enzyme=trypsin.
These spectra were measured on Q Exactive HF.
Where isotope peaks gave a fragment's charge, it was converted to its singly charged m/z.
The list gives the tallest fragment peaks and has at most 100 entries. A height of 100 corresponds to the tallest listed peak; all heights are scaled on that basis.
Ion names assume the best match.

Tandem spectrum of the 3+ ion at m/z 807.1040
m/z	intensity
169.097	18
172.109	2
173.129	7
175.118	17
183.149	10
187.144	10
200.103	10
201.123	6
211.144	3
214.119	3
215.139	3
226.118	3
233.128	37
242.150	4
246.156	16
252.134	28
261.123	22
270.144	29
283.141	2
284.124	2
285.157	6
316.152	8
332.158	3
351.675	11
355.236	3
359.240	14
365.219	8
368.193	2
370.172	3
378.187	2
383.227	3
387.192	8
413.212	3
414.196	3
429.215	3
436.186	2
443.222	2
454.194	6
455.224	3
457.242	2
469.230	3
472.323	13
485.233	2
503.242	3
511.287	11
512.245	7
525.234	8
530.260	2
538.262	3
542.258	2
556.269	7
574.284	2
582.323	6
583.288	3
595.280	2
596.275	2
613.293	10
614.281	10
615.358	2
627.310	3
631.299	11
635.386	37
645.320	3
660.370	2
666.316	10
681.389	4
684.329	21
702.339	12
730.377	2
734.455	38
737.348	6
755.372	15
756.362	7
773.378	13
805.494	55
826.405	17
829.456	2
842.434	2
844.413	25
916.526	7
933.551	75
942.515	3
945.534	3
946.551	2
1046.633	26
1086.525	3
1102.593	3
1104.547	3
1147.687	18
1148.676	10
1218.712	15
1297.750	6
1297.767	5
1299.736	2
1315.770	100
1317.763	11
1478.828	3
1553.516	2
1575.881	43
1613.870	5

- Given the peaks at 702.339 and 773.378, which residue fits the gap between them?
  The observed gap, 71.039, agrees with the residue mass of alanine (A), 71.037.

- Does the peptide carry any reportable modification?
  No modifications to list.

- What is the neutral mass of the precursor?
  2418.290 Da, the result of (m/z minus 1.00728) times 3.

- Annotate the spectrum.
  y1 (175.118), y2 (246.156), y3 (359.240), y4 (472.323), y5 (635.386), y6 (734.455), y7 (805.494), y8 (933.551), y9 (1046.633), y10 (1147.687), y11 (1218.712), y12 (1315.770), y13 (1478.828), y14 (1575.881), b2 (200.103), b7 (631.299), b8 (702.339), b9 (773.378), b10 (844.413), y8-NH3 (916.526), y12-H2O (1297.767), b3-H2O (283.141), b3-NH3 (284.124), b4-H2O (370.172), b6-H2O (542.258), b7-H2O (613.293), b7-NH3 (614.281), b8-H2O (684.329), b9-H2O (755.372), b10-H2O (826.405), b12-H2O (1086.525), a2 (172.109), AP internal (169.097), TL-CO internal (187.144), AAA internal (214.119), TL internal (215.139), PY-CO internal (233.128), LQ internal (242.150), PAT-H2O internal (252.134), PY internal (261.123), PAT internal (270.144), AAAA internal (285.157), APY internal (332.158), PATL internal (383.227), APYP internal (429.215), PATLQ internal (511.287), PYPAT internal (530.260), PATLQA internal (582.323)

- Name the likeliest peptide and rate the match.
  QATSTAAAAAPYPATLQAVYILAR, very strong

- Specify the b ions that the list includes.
  b2, b7, b8, b9 and b10.

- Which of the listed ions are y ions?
  y1, y2, y3, y4, y5, y6, y7, y8, y9, y10, y11, y12, y13 and y14.

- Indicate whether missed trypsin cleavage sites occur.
  No missed cleavages.

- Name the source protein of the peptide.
  FAD synthase (BJF96_g8847, A0A2J8DDF3), residues 137 to 160.